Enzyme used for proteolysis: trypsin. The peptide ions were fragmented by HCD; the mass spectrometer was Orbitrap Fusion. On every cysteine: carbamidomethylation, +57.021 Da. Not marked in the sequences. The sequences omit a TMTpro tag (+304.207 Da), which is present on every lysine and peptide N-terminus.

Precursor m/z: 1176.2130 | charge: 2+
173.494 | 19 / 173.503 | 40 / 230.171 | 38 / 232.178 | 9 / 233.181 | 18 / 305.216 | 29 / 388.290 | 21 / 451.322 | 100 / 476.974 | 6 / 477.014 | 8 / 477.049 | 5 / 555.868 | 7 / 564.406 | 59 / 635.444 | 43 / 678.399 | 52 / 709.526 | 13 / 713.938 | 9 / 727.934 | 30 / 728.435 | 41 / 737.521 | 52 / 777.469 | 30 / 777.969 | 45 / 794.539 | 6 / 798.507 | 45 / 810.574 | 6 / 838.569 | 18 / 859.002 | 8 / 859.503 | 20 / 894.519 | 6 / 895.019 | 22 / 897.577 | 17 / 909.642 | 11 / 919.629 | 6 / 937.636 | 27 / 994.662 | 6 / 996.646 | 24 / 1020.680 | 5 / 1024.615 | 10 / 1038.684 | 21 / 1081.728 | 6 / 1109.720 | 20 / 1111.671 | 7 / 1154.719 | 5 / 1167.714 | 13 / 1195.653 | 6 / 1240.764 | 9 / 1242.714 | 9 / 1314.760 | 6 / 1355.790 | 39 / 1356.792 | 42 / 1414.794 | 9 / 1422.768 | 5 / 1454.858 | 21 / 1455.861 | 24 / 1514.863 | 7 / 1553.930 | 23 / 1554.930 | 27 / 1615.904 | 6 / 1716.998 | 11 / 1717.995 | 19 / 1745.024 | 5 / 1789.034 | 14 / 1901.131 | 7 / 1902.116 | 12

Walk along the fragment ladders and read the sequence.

The precursor's neutral mass is 2350.411 Da, given m/z 1176.2130 and charge 2+.

The y ions, taken from the C-terminus, build up from water plus a proton (19.018):
y1 451.322: +432.304 = K(+304.21)
y2 564.406: +113.084 = L/I
y3 635.444: +71.038 = A
y4 798.507: +163.063 = Y
y5 897.577: +99.070 = V
y6 996.646: +99.069 = V
y7 1111.671: +115.025 = D
y8 1242.714: +131.043 = M
y10 1414.794: +172.080 = possibly A + T
From: last y ion; to: whole peptide (MH+); difference: 936.62 = residues not identified by this step

b series (read from the N-terminus; start 1.007, a proton):
b1 737.521: +736.514 = K(+304.21) with the terminal +304.21
b2 838.569: +101.048 = T
b3 937.636: +99.067 = V
b4 1038.684: +101.048 = T
b5 1109.720: +71.036 = A
b6 1240.764: +131.044 = M
b7 1355.790: +115.026 = D
b8 1454.858: +99.068 = V
b9 1553.930: +99.072 = V
b10 1716.998: +163.068 = Y
b12 1901.131: +184.133 = possibly A + L/I
Remainder from the last b ion to MH+ minus water: 432.28 = K(+304.21)

Peptide: KTVTAMDVVYALK | calculated mass: 2350.412 Da. The mass differences alone cannot distinguish L from I.

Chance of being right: 99%
Identified fragments:
intact tag 305.216
y1 451.322
y2 564.406
y3 635.444
b7++ 678.399
a1 709.526
b8++ 727.934
b8++ iso1 728.435
b1 737.521
b9++ 777.469
b9++ iso1 777.969
y4 798.507
a2 810.574
b2 838.569
b10++ 859.002
b11++ 894.519
y5 897.577
a3 909.642
b3-H2O 919.629
b3 937.636
y6 996.646
b4-H2O 1020.680
b4 1038.684
a5 1081.728
b5 1109.720
y7 1111.671
precursor-NH3++ 1167.714
b6 1240.764
y8 1242.714
b7 1355.790
b7 iso1 1356.792
y10 1414.794
b8 1454.858
b8 iso1 1455.861
b9 1553.930
b9 iso1 1554.930
b10 1716.998
b10 iso1 1717.995
b12 1901.131